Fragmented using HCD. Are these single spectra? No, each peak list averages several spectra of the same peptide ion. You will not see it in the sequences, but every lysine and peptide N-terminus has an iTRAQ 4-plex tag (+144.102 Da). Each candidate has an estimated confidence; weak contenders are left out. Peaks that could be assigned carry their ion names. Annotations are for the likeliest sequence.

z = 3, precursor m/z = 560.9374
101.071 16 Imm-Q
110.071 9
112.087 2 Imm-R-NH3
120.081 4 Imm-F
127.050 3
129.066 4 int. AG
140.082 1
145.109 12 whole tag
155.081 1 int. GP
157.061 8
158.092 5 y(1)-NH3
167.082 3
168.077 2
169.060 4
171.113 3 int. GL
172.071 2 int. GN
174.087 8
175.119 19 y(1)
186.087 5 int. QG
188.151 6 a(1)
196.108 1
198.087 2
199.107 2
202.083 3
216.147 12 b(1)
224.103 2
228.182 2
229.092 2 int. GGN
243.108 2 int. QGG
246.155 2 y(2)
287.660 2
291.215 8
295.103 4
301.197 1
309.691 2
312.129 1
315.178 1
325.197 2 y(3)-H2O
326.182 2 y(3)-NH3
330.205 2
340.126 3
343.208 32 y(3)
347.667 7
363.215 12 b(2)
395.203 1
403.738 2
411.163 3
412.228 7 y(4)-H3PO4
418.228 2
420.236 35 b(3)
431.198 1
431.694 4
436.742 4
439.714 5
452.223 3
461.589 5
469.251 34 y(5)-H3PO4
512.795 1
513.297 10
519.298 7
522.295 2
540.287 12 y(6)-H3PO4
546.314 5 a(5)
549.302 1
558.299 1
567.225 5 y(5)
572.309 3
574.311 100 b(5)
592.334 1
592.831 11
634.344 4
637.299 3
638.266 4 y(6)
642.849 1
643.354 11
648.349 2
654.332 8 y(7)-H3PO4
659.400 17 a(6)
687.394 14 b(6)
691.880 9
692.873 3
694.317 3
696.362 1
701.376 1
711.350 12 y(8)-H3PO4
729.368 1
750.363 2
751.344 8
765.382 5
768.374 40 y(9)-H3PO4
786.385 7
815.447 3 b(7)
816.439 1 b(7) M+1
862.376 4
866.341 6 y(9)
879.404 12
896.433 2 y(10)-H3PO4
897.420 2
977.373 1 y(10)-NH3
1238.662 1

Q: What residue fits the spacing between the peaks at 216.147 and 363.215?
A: Between the peaks lies a gap of 147.068, matching phenylalanine (F), for which the residue mass is 147.068.

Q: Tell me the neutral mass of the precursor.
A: 1679.790 Da; that is (m/z − 1.00728) times 3.

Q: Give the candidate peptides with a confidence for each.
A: AFGPGLQGGNAGS[+79.9663]PAR (prob. 99%)